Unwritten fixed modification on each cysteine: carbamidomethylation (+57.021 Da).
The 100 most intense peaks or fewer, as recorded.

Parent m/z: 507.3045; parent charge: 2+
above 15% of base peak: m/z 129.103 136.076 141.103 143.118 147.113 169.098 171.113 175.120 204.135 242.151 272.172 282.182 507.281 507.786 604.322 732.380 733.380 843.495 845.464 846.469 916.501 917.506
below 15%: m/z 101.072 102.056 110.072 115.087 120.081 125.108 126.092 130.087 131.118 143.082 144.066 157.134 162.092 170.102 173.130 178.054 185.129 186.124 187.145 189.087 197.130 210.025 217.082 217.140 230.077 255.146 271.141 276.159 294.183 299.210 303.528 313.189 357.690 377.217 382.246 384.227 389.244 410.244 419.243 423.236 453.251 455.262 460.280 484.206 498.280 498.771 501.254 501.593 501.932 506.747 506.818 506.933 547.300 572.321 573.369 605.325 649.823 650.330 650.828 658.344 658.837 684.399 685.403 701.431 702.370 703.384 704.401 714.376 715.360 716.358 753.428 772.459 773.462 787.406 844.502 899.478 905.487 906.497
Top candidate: AVAAQIAIEK (prob. 0.99)
Modifications: none
Elemental formula: C45H80N12O14
Theoretical neutral mass: 1012.5917 Da
Protein match: PspA/IM30 family protein (KB449_35265, A0ABT6TVK7)
Neutral mass: 1012.594 Da
Identified fragments: a2 = 143.118, b2 = 171.113, y1-H2O = 129.103, y8 = 843.495, y1 = 147.113, b3 = 242.151, y7 = 772.459, y1-NH3 = 130.087, y8 isotope = 844.502, immonium E = 102.056, immonium Q = 101.072, y6 = 701.431, y4 = 460.280, y5 = 573.369, y3 = 389.244, y7 isotope = 773.462, b4 = 313.189, y6-NH3 = 684.399, b5-H2O = 423.236, y2 = 276.159

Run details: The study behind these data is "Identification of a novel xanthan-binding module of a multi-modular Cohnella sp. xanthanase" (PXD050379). Organism of origin: Cohnella sp. A xanthan-degrading Cohnella sp. isolate from spoiled food thickener was grown on LB, glucose mineral medium or xanthan mineral medium. Culture supernatant secretomes (three biological replicates per medium) were compared by label-free proteomics to find xanthan-induced enzymes, leading to the xanthanase CspXan9 and its novel CBM66 xanthan-binding module. Experimental condition: strain: 56 VKM B-36720; genome: JAZDQE000000000; material: culture supernatant (secretome); extract: in-gel tryptic digest. Protease: trypsin. Recorded with HCD fragmentation (instrument: Q Exactive HF).